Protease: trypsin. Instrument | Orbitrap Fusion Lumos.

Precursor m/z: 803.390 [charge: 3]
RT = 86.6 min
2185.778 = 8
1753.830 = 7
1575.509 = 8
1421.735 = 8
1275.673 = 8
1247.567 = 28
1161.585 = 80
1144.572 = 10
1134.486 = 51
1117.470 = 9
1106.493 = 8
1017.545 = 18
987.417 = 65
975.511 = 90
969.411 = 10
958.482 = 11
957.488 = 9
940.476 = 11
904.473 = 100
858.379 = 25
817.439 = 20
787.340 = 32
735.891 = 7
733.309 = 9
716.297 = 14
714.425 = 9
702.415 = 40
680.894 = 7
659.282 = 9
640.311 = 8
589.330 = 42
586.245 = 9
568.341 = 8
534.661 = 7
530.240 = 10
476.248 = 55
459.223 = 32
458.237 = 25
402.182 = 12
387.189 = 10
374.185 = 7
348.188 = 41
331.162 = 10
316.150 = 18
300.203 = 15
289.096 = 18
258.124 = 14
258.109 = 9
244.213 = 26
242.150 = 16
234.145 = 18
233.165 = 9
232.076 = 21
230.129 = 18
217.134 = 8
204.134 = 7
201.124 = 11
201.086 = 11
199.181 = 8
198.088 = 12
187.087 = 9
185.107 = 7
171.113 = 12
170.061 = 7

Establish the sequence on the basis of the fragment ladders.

The uncharged mass of the precursor at m/z 803.390 (3+) is 2407.148 Da.

y fragments, read from the C-terminus, starting with one water and one proton (19.018):
y2 234.145: +215.127 = a gap that fits K + S (order open)
y3 348.188: +114.043 = N
y4 476.248: +128.060 = Q
y5 589.330: +113.082 = L/I
y6 702.415: +113.085 = L/I
y7 817.439: +115.024 = D
y8 904.473: +87.034 = S
y9 975.511: +71.038 = A
y10 1161.585: +186.074 = W
y12 1421.735: +260.150 = a gap that fits F + L/I (order open)
Remaining mass between the last y ion and MH+: 986.42 = an unread stretch

The b ladder begins at 1.007 (a proton) and is read from the N-terminus:
b2 232.076: +231.069 = a gap that fits A + C(+57.02) (order open)
b3 289.096: +57.020 = G
b4 402.182: +113.086 = L/I
b5 530.240: +128.058 = Q
b6 659.282: +129.042 = E
b7 716.297: +57.015 = G
b8 787.340: +71.043 = A
b9 858.379: +71.039 = A
b10 987.417: +129.038 = E
b11 1134.486: +147.069 = F
b12 1247.567: +113.081 = L/I

What the steps support is <231.069>GLQEGAAEFLWASDLLQN<215.127>; they leave the rest open. I and L are not distinguished.

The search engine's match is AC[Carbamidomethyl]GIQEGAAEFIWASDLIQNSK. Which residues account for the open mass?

AC[Carbamidomethyl] accounts for the 231.069 gap (calc. 231.068).
SK accounts for the 215.127 gap (calc. 215.127).
Its calculated mass is 2407.148 Da, and the precursor gives 2407.148.

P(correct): 99%
Peaks accounted for: {"int(GI)": 171.113, "int(AE)": 201.086, "int(WA-CO)": 230.129, "b2": 232.076, "y2": 234.145, "int(IQ)": 242.150, "int(QE)": 258.109, "int(WA)": 258.124, "b3": 289.096, "int(SDL)": 316.150, "y3-NH3": 331.162, "y3": 348.188, "a4": 374.185, "int(ASDL)": 387.189, "b4": 402.182, "y4-H2O": 458.237, "y4-NH3": 459.223, "y4": 476.248, "b5": 530.240, "y5": 589.330, "b6": 659.282, "y6": 702.415, "b7": 716.297, "b8": 787.340, "y7": 817.439, "b9": 858.379, "y8": 904.473, "y9-H2O": 957.488, "y9-NH3": 958.482, "b10-H2O": 969.411, "y9": 975.511, "b10": 987.417, "a11": 1106.493, "b11-NH3": 1117.470, "b11": 1134.486, "y10-NH3": 1144.572, "y10": 1161.585, "b12": 1247.567, "y12": 1421.735}